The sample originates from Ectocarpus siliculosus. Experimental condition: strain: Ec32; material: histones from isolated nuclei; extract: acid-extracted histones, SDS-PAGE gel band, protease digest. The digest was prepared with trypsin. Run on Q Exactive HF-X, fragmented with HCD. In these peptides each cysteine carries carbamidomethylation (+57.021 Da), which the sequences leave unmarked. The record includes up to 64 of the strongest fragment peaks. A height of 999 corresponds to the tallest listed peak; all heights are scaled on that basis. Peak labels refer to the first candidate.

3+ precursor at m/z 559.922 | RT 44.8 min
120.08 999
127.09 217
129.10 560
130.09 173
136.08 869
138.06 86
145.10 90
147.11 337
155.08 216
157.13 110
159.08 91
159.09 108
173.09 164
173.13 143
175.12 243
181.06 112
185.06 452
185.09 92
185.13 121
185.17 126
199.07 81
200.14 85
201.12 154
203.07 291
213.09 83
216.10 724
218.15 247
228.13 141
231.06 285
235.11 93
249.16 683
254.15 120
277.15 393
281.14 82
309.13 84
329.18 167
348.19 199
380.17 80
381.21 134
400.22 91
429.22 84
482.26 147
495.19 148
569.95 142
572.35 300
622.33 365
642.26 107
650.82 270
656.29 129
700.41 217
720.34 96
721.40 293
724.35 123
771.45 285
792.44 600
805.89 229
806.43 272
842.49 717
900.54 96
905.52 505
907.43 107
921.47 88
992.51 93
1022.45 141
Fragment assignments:
* 147.11 = y1 +K
* 218.15 = y2 +A
* 381.21 = y3 +Y
* 482.26 = y4 +T
* 921.47 = y8
* 992.51 = y9 +A
* 650.82 = y13(2+)
* 724.35 = y14(2+) +F
* 231.06 = b2 +DD
* 129.10 = y1-H2O
* 130.09 = y1-NH3
* 200.14 = y2-H2O
* 201.12 = y2-NH3
* 203.07 = a2
* 120.08 = imm. F
* 136.08 = imm. Y
Proposed sequence: DDFGGGHADPNLTYAK
Match confidence: confident
Modified residues: none
Theoretical neutral mass: 1676.7431 Da
Bonds covered: 8 of 15
Species: Ectocarpus siliculosus
Observed mass: 1676.744 Da
Residues the ladder does not order: G4-H7, D9-L12
Likely interfering peptide: SQLAVYNVAR (2+), giving y1 175.12, b2 216.10, b3 329.18, b4 400.22, y5 622.33, y6 721.40, y7 792.44, y8 905.52